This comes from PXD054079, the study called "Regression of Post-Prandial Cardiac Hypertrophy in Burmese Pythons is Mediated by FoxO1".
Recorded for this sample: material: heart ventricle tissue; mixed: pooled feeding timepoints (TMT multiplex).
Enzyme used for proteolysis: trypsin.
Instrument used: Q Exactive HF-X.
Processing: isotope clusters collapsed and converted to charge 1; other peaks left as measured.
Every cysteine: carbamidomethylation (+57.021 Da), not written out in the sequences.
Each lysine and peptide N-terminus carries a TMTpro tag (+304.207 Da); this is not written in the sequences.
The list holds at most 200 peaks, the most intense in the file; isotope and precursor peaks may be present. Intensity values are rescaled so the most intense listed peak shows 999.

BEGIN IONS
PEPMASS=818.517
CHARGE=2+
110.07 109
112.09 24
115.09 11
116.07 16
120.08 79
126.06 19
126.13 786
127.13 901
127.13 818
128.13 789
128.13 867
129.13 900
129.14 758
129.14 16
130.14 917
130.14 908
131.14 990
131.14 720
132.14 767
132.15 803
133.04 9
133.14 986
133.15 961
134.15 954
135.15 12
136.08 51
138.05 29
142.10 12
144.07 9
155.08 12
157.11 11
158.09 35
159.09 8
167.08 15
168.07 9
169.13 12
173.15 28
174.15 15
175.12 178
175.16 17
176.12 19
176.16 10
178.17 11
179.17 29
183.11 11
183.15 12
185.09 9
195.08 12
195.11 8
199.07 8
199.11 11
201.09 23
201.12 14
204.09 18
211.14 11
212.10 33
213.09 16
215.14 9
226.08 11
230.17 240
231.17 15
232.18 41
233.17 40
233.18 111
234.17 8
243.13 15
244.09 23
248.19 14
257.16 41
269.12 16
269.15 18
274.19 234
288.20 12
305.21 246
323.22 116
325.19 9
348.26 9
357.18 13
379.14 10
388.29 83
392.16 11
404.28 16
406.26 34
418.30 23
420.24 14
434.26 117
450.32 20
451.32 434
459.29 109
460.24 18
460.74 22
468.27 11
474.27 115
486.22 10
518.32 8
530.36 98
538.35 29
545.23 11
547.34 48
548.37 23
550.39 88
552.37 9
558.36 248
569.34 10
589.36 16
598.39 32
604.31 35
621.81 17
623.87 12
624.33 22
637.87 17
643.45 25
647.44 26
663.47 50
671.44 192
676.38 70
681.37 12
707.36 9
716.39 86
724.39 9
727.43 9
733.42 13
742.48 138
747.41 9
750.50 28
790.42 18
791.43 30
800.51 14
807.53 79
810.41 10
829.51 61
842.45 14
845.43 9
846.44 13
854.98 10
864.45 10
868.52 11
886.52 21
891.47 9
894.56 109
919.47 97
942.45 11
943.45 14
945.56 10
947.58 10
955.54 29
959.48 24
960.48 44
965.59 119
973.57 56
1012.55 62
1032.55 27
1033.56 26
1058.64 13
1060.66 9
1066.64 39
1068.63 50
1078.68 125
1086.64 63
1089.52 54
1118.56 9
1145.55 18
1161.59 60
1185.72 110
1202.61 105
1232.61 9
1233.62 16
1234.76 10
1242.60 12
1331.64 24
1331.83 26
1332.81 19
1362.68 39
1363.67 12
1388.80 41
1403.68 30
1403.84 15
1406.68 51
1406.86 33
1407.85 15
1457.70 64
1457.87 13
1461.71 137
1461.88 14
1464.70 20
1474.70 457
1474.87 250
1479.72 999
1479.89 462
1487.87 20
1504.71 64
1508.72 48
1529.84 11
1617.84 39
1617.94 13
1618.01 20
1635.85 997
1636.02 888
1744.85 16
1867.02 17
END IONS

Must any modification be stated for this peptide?
No, none.

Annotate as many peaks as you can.
126.13 [reporter ion]; 127.13 [reporter ion]; 127.13 [reporter ion]; 128.13 [reporter ion]; 128.13 [reporter ion]; 129.13 [reporter ion]; 129.14 [reporter ion]; 129.14 [reporter ion]; 130.14 [reporter ion]; 130.14 [reporter ion]; 131.14 [reporter ion]; 131.14 [reporter ion]; 132.14 [reporter ion]; 132.15 [reporter ion]; 133.14 [reporter ion]; 133.15 [reporter ion]; 134.15 [reporter ion]; 135.15 [reporter ion]; 305.21 [intact tag]; 451.32 [y1]; 459.29 [b2]; 530.36 [a3]; 550.39 [y2]; 558.36 [b3]; 643.45 [a4]; 663.47 [y3]; 671.44 [b4]; 742.48 [b5]; 750.50 [y4]; 807.53 [y5]; 829.51 [b6]; 868.52 [b7-H2O]; 886.52 [b7]; 894.56 [y6]; 947.58 [y7-H2O]; 955.54 [b8-H2O]; 965.59 [y7]; 973.57 [b8]; 1060.66 [y8-H2O]; 1068.63 [b9-H2O]; 1078.68 [y8]; 1086.64 [b9]; 1185.72 [b10]; 1234.76 [y10]; 1636.02 [prec]

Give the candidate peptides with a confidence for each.
PGVLASGSLVK
Reliability: very high, 99%

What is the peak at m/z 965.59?
Ion: y7. m/z: 965.59. Corresponds to the last 7 residues (ASGSLVK), charge 1+.

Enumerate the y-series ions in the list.
y1, y2, y3, y4, y5, y6, y7, y8 and y10.

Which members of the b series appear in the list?
b2, b3, b4, b5, b6, b7, b8, b9 and b10.

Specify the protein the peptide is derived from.
Basement membrane-specific heparan sulfate proteoglycan core protein (HSPG2, A0A9F5JAX4), residues 3630 to 3640.